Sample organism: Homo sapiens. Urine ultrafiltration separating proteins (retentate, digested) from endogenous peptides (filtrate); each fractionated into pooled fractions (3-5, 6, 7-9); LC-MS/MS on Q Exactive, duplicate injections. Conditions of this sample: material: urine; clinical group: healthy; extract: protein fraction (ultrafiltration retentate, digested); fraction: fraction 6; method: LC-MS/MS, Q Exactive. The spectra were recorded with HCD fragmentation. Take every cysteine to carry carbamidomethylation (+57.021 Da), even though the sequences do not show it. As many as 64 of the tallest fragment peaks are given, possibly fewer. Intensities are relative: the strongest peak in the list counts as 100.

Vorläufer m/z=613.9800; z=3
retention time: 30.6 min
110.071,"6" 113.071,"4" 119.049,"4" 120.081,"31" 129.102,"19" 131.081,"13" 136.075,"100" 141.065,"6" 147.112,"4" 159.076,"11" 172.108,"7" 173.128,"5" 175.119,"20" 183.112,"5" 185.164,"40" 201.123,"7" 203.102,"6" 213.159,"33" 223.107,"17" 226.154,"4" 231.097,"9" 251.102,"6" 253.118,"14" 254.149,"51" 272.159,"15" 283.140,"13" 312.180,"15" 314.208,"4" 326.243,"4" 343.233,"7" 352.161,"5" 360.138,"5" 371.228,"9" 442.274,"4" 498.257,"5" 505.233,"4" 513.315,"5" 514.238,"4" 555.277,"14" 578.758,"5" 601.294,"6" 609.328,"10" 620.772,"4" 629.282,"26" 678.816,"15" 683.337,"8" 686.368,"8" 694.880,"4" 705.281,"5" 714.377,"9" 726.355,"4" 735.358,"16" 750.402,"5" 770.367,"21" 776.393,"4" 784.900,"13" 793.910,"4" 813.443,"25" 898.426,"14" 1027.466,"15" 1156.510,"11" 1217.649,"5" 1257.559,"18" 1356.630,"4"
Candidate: GTLVLVTEEQSQGWHR
Reliability: 90%
Alternative assignments: none
PTMs: none | Elemental formula: C80H126N24O26 | Precursor error: -5.1 ppm | Backbone bonds with an ion: 14 of 15 | Protein match: T-cell antigen CD7 (CD7, P09564) | Order not shown by the fragments: G1-T2
Labelled peaks:
y1+ +R	175.119
y2+ +H	312.180
y3+ +W	498.257
y4+ +G	555.277
y5+ +Q	683.337
y6+ +S	770.367
y7+ +Q	898.426
y8+ +E	1027.466
y8++	514.238
y9+ +E	1156.510
y9++	578.758
y10+ +T	1257.559
y10++	629.282
y11+ +V	1356.630
y11++	678.816
y12++ +L	735.358
y13++ +V	784.900
b2+ +GT	159.076
b3+ +L	272.159
b4+ +V	371.228
y8-H2O++	505.233
y10-NH3++	620.772
y12-H2O++	726.355
b2-H2O+	141.065
b3-H2O+	254.149
a2+	131.081
a4+	343.233
internal VT-CO	173.128
internal VT-H2O	183.112
internal LV-CO	185.164
internal VT	201.123
internal TE-CO	203.102
internal LV	213.159
internal TE	231.097
internal TLV	314.208
internal LVL	326.243
internal TEE	360.138
Imm-H	110.071